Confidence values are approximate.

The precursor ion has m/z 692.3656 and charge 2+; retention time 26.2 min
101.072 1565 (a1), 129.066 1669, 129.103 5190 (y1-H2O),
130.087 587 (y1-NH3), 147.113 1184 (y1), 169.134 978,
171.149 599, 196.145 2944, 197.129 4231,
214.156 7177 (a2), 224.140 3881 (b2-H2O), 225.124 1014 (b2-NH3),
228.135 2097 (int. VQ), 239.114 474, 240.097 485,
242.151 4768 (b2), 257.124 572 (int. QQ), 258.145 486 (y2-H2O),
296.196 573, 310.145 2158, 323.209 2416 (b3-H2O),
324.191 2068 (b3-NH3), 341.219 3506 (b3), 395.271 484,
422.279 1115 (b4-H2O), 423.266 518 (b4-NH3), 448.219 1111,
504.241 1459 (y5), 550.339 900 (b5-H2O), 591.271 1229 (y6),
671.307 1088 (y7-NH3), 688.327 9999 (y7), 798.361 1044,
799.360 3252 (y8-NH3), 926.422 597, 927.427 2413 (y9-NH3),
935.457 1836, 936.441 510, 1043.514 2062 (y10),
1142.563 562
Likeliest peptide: QLVVQQPSGGNEK
Estimated probability: 99%
Not ruled out: none close
Elemental formula: C58H98N18O21 | Share of listed intensity explained: 75% | Source protein: Transcription initiation factor TFIID subunit 4B (TAF4B, Q92750) | Residues: 529-541 | Observed mass: 1382.717 Da

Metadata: Sample organism: Homo sapiens. Recorded for this sample: strain: Flp-In T-REx HEK293; material: cell lysate; genotype: stable expression of EGFP-CALCOCO1; treatment: bait: EGFP-CALCOCO1; extract: GFP immunoprecipitate. Cleaved with trypsin. Acquisition: HCD on Q Exactive.